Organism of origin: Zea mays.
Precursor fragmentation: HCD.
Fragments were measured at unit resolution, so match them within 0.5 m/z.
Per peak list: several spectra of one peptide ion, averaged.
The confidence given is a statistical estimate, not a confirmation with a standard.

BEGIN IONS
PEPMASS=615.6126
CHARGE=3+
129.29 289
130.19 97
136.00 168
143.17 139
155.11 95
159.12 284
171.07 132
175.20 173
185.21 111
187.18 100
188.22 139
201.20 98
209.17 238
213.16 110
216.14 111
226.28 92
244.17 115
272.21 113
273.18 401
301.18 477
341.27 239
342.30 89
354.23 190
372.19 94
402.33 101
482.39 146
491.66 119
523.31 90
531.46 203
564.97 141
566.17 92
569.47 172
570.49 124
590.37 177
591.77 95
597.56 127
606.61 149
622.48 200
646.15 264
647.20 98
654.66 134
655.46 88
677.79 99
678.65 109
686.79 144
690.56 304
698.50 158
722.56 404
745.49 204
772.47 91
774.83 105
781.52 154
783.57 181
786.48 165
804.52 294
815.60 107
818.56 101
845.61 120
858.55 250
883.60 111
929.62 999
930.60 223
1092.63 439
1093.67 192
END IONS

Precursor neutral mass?
Subtract 1.00728 from the m/z and multiply the result by 3: 1843.816 Da.

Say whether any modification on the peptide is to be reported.
Yes. Reportable: oxidation on M10.

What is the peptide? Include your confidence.
#1 NTWAESSSHM[Oxidation]ESPLPR, probability 99%

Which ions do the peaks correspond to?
[(159.12, "imm W"), (175.20, "y1"), (216.14, "b2"), (272.21, "y2"), (402.33, "b3"), (482.39, "y4"), (491.66, "y8(2+) or b9-H2O(2+)"), (569.47, "y5"), (622.48, "y11(2+)"), (686.79, "y12(2+)"), (698.50, "y6"), (722.56, "y13(2+)"), (815.60, "y14(2+)"), (845.61, "y7")]

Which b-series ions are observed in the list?
b2 and b3.

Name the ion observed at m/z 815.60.
The peak at m/z 815.60 is y14(2+): the last 14 residues (WAESSSHMESPLPR), charge 2+.

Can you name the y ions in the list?
y1, y2, y4, y5, y6, y7, y11, y12, y13 and y14.